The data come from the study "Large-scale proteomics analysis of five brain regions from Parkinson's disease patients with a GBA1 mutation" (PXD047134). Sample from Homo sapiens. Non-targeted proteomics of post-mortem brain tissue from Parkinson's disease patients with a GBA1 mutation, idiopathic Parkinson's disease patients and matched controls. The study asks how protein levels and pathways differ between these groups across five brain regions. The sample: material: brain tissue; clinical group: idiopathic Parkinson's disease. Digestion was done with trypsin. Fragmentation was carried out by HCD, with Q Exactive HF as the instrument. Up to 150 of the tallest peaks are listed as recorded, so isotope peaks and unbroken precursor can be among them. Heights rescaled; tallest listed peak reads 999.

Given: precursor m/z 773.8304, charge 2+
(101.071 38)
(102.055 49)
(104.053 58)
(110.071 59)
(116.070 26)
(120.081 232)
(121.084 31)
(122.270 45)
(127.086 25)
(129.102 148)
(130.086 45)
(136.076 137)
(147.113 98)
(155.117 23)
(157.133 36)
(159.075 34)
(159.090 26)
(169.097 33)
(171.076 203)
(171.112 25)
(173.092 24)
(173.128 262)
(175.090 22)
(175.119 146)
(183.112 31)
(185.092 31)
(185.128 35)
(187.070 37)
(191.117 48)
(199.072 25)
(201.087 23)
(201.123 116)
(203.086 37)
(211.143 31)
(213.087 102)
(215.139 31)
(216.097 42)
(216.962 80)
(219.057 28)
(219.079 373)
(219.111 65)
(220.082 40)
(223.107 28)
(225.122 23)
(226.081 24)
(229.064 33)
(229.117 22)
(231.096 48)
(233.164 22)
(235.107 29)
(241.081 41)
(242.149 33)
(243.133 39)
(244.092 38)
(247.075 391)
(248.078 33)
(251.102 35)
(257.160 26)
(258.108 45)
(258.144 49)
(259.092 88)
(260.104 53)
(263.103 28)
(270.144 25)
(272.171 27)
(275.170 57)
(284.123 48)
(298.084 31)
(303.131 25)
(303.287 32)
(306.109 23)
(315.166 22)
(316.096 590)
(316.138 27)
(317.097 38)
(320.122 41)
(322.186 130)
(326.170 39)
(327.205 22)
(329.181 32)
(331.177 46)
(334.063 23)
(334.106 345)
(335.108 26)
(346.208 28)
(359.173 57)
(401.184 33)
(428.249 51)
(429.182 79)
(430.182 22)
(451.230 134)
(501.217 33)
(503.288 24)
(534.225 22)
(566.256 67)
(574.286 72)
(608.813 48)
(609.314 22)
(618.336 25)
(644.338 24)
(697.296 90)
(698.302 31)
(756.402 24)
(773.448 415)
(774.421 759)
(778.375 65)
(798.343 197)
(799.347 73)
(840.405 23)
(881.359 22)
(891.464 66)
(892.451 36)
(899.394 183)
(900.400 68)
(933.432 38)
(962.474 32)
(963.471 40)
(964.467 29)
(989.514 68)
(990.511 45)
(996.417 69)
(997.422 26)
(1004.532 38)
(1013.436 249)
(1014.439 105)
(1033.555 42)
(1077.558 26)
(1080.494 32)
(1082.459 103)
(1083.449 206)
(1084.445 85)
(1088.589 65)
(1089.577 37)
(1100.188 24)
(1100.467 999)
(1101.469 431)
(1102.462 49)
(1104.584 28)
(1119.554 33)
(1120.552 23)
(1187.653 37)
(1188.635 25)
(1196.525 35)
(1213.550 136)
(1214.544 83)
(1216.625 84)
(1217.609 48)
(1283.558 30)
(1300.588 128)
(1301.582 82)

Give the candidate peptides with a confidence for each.
DMSISNTTMDEFR (99%)

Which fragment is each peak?
175.119: y1 | 322.186: y2 | 451.230: y3 | 566.256: y4 | 697.296: y5 | 798.343: y6 | 899.394: y7 | 1013.436: y8 | 1100.467: y9 | 1213.550: y10 | 1300.588: y11 | 247.075: b2 | 334.106: b3 | 534.225: b5 | 996.417: y8-NH3 | 1082.459: y9-H2O | 1083.449: y9-NH3 | 1196.525: y10-NH3 | 1283.558: y11-NH3 | 229.064: b2-H2O | 316.096: b3-H2O | 429.182: b4-H2O | 219.079: a2 | 306.109: a3 | 173.128: SI-CO internal | 183.112: SI-H2O internal | 201.123: SI internal | 216.097: NT internal | 303.131: SNT internal | 315.166: ISN internal | 102.055: Imm-E | 104.053: Imm-M | 120.081: Imm-F | 121.084: Imm-F 13C | 220.082: a2 13C | 248.078: b2 13C | 317.097: b3-H2O 13C | 335.108: b3 13C | 430.182: b4-H2O 13C | 698.302: y5 13C | 799.347: y6 13C | 900.400: y7 13C | 997.422: y8-NH3 13C | 1014.439: y8 13C | 1084.445: y9-NH3 13C | 1101.469: y9 13C | 1214.544: y10 13C | 1301.582: y11 13C

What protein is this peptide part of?
Cullin-3 (CUL3, Q13618), residues 476 to 488.

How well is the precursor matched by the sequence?
Error in ppm: +1.5 (calculated m/z 773.8292).